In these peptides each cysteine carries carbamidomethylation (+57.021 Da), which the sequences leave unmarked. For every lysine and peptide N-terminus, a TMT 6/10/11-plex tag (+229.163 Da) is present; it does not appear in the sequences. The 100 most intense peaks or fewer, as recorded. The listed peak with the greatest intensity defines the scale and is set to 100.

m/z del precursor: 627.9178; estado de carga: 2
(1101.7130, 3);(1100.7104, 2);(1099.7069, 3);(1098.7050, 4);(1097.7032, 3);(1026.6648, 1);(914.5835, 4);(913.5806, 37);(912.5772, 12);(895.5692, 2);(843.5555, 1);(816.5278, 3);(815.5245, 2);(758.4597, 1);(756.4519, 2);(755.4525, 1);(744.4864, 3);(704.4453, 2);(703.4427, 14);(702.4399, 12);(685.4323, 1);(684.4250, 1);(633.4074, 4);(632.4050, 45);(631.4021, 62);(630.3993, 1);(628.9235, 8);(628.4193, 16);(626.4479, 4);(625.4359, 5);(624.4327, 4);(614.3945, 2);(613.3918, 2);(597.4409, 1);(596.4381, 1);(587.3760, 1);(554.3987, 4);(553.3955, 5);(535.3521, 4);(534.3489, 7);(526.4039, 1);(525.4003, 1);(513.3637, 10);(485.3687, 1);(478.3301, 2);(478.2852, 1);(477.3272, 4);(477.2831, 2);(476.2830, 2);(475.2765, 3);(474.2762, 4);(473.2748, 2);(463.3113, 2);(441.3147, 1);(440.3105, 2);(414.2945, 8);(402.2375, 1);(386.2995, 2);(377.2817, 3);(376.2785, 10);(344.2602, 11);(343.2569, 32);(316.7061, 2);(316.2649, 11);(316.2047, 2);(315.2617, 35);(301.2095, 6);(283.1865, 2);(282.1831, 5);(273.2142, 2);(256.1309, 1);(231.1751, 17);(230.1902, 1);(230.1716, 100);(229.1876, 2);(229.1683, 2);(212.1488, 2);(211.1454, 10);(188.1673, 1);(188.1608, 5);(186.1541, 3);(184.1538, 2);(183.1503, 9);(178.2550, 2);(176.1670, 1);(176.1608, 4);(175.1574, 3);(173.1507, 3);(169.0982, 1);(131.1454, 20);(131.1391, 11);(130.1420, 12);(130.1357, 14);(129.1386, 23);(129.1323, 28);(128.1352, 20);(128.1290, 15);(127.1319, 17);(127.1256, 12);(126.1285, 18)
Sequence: IPLAPGTK
Conf.: 0.99
Chemical formula: C53[13C]8H105N11[15N]2O14 | Monoisotopic mass: 1253.8113 Da | Error: +7.8 ppm | Share of listed intensity explained: 76% | Cleavages seen: 7 of 7 | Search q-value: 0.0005 | Source protein: Malate/L-lactate dehydrogenase (Dhaf_1965, B8FR90) | Species: Desulfitobacterium hafniense | Residues whose order the peaks leave open: none
Identified fragments: 230.1716 whole tag, 631.4021 y4, 632.4050 y4 isotope, 315.2617 a1, 343.2569 b1, 129.1323 reporter, 129.1386 reporter, 128.1352 reporter, 131.1454 reporter, 126.1285 reporter, 231.1751 whole tag isotope, 127.1319 reporter, 128.1290 reporter, 130.1357 reporter, 127.1256 reporter, 912.5772 y7, 702.4399 y5, 130.1420 reporter, 344.2602 b1 isotope, 131.1391 reporter, 316.2649 a1 isotope, 376.2785 y1, 211.1454 int(PL), 183.1503 int(PL-CO), 534.3489 y3, 282.1831 int(PLA), 553.3955 b3, 624.4327 b4, 477.3272 y2, 535.3521 y3 isotope, 633.4074 y4 2nd isotope, 377.2817 y1 isotope, 613.3918 y4-H2O, 316.2047 y4++, 212.1488 int(PL) isotope, 440.3105 b2, 478.3301 y2 isotope, 184.1538 int(PL-CO) isotope, 283.1865 int(PLA) isotope, 614.3945 y4-H2O isotope, 815.5245 y6, 316.7061 y4++ isotope, 525.4003 a3, 596.4381 a4, 597.4409 a4 isotope, 441.3147 b2 isotope, 256.1309 int(PGT), 169.0982 int(AP), 684.4250 y5-H2O

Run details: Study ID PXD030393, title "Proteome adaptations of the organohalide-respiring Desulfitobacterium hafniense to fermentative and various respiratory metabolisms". The sample comes from Desulfitobacterium hafniense DCB-2. Conditions of this sample: strain: DCB-2; material: cells; extract: OFF-Gel peptide fraction; fraction: 12. Peptides were generated by digestion with trypsin. Recorded with HCD fragmentation (instrument: Orbitrap Fusion Lumos).